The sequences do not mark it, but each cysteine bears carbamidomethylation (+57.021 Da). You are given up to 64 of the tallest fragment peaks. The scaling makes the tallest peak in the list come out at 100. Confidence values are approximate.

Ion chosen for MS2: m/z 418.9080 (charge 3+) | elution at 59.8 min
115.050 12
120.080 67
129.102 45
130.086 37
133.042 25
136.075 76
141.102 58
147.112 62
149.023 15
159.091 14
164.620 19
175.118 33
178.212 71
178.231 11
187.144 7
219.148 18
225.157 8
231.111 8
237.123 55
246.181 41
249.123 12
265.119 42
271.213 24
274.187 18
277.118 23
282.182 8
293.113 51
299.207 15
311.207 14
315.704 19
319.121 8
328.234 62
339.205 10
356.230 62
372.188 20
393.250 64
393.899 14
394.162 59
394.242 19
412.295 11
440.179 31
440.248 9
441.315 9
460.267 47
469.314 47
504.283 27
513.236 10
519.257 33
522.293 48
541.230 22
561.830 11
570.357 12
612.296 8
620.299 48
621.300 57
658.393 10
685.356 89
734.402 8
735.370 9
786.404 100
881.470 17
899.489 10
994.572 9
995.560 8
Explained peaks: y(1)+ at 147.112; y(2)+ at 246.181; y(3)+ at 393.250; y(4)+ at 522.293; y(5)+ at 685.356; y(6)+ at 786.404; y(7)+ at 899.489; b(2)+ at 356.230; b(3)+ at 469.314; b(4)+ at 570.357; y(1)-H2O+ at 129.102; y(1)-NH3+ at 130.086; y(4)-H2O+ at 504.283; y(7)-H2O+ at 881.470; b(2)-NH3+ at 339.205; a(2)+ at 328.234; a(3)+ at 441.315; internal TY-CO at 237.123; internal EF-CO at 249.123; internal TY at 265.119; internal EF at 277.118; internal YE at 293.113; internal TYE at 394.162; internal YEF at 440.179; internal TYEF at 541.230; imm. F at 120.080; imm. Y at 136.075
Interpretation: K[GG]LLTYEFVK (prob. 99%)
Calculated mass: 1253.7020 Da | Backbone bonds with an ion: 7 of 8 | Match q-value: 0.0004 | Source protein: Melanoma-associated antigen D1 (MAGED1, Q9Y5V3) | Protein positions: 605-613 | Species: Homo sapiens | Residues whose order the peaks leave open: K1-L2

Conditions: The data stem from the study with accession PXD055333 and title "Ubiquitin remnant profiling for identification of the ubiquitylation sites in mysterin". Organism: Homo sapiens. Sample details: strain: HEK293T; material: cells; genotype: mysterin ATPase mutant (K2426A/K2775A) overexpression; extract: K-ε-GG ubiquitin remnant peptide enrichment. Protease used: trypsin. The mass spectrometer used was Orbitrap Fusion Lumos, with HCD as the fragmentation method.